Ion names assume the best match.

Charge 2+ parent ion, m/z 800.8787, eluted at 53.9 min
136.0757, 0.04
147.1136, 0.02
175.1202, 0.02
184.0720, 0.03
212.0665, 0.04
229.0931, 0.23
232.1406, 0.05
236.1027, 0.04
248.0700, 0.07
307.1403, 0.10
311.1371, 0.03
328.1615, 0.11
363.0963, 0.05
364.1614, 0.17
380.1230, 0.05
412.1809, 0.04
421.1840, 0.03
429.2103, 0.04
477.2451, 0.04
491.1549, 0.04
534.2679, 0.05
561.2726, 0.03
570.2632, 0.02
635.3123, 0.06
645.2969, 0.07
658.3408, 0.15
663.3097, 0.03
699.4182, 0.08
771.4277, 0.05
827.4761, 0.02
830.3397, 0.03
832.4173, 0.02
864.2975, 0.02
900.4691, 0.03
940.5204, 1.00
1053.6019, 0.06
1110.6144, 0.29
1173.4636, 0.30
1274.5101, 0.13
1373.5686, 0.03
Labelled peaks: y1 147.1136 | b2 248.0700 | b3 363.0963 | b4 491.1549 | y6 658.3408 | y7 771.4277 | b7 830.3397 | y8 900.4691 | y10 1110.6144
Candidate peptides:
1. SC[Carbamidomethyl]DQPLEIPN[Deamidated]GEIK (confidence 85%)
PTMs: carbamidomethylation on C2 and deamidation on N10
Cleavages seen: 7 of 13
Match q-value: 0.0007
From protein: Complement factor H (Cfh, Q91YB6)

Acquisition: The sample was prepared from Rattus norvegicus. Sample conditions: material: decellularized polycaprolactone fiber reinforced biotube. The digest was prepared with trypsin. Spectra were recorded on Orbitrap Fusion using HCD fragmentation.